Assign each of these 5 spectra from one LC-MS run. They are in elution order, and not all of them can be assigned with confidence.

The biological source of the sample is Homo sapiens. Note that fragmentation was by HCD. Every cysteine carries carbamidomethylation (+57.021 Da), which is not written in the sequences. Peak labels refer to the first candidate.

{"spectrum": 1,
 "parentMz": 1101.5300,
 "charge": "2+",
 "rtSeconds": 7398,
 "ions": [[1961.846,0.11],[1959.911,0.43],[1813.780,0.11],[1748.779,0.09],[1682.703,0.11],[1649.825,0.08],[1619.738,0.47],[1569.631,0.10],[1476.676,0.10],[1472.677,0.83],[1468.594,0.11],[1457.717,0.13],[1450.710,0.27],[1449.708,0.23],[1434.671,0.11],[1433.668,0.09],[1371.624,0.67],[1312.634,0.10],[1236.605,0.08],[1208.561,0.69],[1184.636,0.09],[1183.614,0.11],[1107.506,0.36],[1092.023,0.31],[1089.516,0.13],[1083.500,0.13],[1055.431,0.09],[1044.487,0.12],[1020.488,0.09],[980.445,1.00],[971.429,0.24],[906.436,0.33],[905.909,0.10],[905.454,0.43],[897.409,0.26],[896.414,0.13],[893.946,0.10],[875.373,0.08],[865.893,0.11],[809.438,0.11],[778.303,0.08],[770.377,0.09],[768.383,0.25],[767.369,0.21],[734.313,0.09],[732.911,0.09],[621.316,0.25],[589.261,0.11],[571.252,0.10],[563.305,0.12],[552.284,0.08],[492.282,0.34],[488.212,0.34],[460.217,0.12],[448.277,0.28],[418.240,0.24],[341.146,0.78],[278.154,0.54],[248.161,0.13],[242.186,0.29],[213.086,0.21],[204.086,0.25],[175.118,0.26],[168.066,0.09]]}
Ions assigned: 213.086 [int PD] | 242.186 [b2] | 278.154 [y2] | 341.146 [int PDQ] | 488.212 [int PDQF] | 492.282 [y4] | 589.261 [int PDQFT] | 621.316 [y5] | 768.383 [y6] | 865.893 [y14-NH3++] | 897.409 [b15-NH3++] | 905.454 [y7] | 905.909 [b15++] | 971.429 [y16-H2O++] | 980.445 [y16++] | 1020.488 [y8] | 1044.487 [y17++] | 1089.516 [y9-H2O] | 1092.023 [parent-H2O++] | 1107.506 [y9] | 1208.561 [y10] | 1371.624 [y11] | 1433.668 [b12] | 1434.671 [b12 iso1] | 1472.677 [y12] | 1619.738 [y13] | 1959.911 [y16]
Candidate: IKPDQFTYTSDHFETIMK via the M+1 peak, 0.90
Taxon: Homo sapiens

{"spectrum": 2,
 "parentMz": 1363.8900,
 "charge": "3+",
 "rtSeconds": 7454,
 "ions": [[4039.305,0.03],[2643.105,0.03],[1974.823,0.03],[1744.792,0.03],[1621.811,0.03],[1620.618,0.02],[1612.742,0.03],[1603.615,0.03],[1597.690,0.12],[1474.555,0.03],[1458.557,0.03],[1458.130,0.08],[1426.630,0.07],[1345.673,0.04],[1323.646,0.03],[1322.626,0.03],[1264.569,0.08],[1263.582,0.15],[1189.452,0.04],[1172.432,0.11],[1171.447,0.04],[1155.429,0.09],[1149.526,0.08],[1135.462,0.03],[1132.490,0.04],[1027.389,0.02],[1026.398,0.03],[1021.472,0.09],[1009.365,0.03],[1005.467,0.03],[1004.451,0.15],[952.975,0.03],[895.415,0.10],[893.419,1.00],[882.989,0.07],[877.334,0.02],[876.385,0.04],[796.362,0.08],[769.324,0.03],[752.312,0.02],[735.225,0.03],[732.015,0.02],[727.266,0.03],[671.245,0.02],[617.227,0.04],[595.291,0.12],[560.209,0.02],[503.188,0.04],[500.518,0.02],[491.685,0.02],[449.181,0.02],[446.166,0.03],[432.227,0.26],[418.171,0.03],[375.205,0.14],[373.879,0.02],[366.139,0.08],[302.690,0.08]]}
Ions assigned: 375.205 [y3] | 432.227 [y4] | 446.166 [b5-NH3] | 503.188 [b6-NH3] | 560.209 [b7-NH3] | 595.291 [y5] | 617.227 [b8-NH3] | 796.362 [y7] | 876.385 [y8-NH3] | 893.419 [y8] | 1004.451 [y9-NH3] | 1009.365 [b11-NH3] | 1021.472 [y9] | 1026.398 [b11] | 1132.490 [y10-NH3] | 1149.526 [y10] | 1171.447 [b12-H2O] | 1172.432 [b12-NH3] | 1189.452 [b12] | 1263.582 [y11] | 1426.630 [y12] | 1474.555 [b16] | 1597.690 [y14] | 1620.618 [b17-NH3] | 1744.792 [y15]
Candidate: QGGGYGGGYDNYGGGNYGSGNYNDFGNYNQQPSNYGPMK via the M+1 peak, 0.75 / QGGGYGGGYDNYGGGNYGSGNYN[Deamidated]DFGNYNQQPSNYGPMK, 0.15
Taxon: Homo sapiens

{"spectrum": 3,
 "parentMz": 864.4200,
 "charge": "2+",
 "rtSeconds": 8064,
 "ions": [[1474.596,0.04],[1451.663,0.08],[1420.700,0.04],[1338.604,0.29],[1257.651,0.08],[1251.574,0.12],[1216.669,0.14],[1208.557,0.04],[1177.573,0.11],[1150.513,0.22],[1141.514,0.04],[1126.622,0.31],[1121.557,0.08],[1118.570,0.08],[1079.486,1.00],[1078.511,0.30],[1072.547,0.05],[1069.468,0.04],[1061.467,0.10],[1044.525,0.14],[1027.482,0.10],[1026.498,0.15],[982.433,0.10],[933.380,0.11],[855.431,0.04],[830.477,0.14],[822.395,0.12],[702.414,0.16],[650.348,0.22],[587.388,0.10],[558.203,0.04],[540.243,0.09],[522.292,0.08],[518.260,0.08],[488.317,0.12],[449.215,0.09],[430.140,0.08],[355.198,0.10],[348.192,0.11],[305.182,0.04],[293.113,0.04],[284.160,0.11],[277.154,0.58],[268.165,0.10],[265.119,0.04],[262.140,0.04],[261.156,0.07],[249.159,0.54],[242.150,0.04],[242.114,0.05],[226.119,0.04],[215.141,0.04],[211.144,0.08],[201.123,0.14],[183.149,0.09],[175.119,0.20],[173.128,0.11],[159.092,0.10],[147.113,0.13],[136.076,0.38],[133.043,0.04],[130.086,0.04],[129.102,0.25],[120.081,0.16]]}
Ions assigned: 120.081 [imm. F] | 129.102 [y1-H2O] | 130.086 [y1-NH3] | 133.043 [imm. C(cam)] | 136.076 [imm. Y] | 147.113 [y1] | 173.128 [int IS-CO] | 201.123 [int IS] | 242.150 [int GAL] | 249.159 [a2] | 262.140 [y2] | 277.154 [b2] | 430.140 [int PCGD] | 522.292 [y4] | 540.243 [y10++] | 650.348 [y6] | 822.395 [y8] | 982.433 [y9] | 1061.467 [y10-H2O] | 1079.486 [y10] | 1150.513 [y11] | 1251.574 [y12] | 1338.604 [y13] | 1451.663 [y14]
Candidate: LYISTAPCGDGALFDK, 0.99
Taxon: Homo sapiens

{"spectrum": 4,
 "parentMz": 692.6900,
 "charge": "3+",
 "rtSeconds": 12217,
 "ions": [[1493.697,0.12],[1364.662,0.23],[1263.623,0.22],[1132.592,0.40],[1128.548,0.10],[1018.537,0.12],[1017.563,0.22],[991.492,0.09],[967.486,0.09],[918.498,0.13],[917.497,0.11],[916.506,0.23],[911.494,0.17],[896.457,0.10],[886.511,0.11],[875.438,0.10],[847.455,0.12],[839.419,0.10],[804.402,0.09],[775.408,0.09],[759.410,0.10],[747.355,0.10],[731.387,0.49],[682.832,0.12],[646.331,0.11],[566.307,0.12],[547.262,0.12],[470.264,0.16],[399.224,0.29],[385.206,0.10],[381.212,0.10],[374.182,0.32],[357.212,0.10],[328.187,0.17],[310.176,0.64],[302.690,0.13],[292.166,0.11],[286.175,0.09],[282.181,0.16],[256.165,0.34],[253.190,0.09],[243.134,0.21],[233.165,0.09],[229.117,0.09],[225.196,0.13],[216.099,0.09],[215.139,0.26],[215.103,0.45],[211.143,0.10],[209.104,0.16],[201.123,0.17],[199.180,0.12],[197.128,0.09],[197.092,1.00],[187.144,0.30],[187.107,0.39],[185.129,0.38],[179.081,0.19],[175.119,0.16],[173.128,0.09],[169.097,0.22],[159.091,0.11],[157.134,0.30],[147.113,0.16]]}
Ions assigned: 157.134 [int LA-CO] | 185.129 [int LA] | 187.107 [a2] | 187.144 [int TL-CO] | 197.092 [b2-H2O] | 197.128 [int TL-H2O] | 209.104 [int HA] | 215.103 [b2] | 215.139 [int TL] | 243.134 [int LE] | 256.165 [int LAA] | 286.175 [int TLA] | 310.176 [b3-H2O] | 328.187 [b3] | 357.212 [int TLAA] | 374.182 [y3] | 381.212 [b4-H2O] | 385.206 [int AALE] | 399.224 [b4] | 470.264 [b5] | 566.307 [int PFLHA] | 682.832 [y12++] | 731.387 [y6] | 747.355 [y13++] | 839.419 [y15++] | 916.506 [y8] | 1017.563 [y9] | 1132.592 [y10] | 1263.623 [y11] | 1364.662 [y12] | 1493.697 [y13]
Candidate: [Acetyl]-ATLAALETMDTGKPFLHAF, 0.99
Taxon: Homo sapiens

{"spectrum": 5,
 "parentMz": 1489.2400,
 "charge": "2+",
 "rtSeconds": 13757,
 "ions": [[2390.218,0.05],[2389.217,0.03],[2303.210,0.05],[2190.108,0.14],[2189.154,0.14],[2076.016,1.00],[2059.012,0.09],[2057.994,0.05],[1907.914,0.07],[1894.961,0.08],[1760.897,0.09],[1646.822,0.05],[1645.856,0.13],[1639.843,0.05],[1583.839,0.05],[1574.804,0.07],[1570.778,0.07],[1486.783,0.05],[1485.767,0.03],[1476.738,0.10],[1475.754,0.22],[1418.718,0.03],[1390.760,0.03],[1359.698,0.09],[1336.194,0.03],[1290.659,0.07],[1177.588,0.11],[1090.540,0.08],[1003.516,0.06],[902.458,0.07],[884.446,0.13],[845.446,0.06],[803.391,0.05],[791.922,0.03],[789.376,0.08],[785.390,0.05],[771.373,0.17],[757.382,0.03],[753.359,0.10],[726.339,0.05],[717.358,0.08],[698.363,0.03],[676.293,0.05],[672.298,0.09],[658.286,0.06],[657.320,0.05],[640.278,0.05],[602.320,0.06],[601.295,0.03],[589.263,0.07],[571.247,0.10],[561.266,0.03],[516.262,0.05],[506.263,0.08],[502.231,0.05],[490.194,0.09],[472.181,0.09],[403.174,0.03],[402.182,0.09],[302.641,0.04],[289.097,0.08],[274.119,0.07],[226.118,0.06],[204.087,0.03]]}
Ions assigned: 226.118 [int PQ] | 274.119 [b2] | 472.181 [b4-H2O] | 490.194 [b4] | 502.231 [int WTDV] | 506.263 [y4] | 561.266 [a5] | 571.247 [b5-H2O] | 589.263 [b5] | 601.295 [int PAFDAV] | 658.286 [b6-H2O] | 676.293 [b6] | 717.358 [y6] | 771.373 [b7-H2O] | 789.376 [b7] | 845.446 [y7] | 884.446 [b8-H2O] | 902.458 [b8] | 1003.516 [y9] | 1090.540 [y10] | 1177.588 [y11] | 1290.659 [y12] | 1418.718 [y13] | 1475.754 [y14] | 1574.804 [y15] | 1645.856 [y16] | 1760.897 [y17] | 1907.914 [y18] | 2057.994 [y20-H2O] | 2059.012 [y20-NH3] | 2076.016 [y20] | 2189.154 [y21] | 2389.217 [y23] | 2390.218 [y23 iso1]
Candidate: SWTDVSLLPAFDAVGQLSSGTKPNPQVY, 0.99
Taxon: Homo sapiens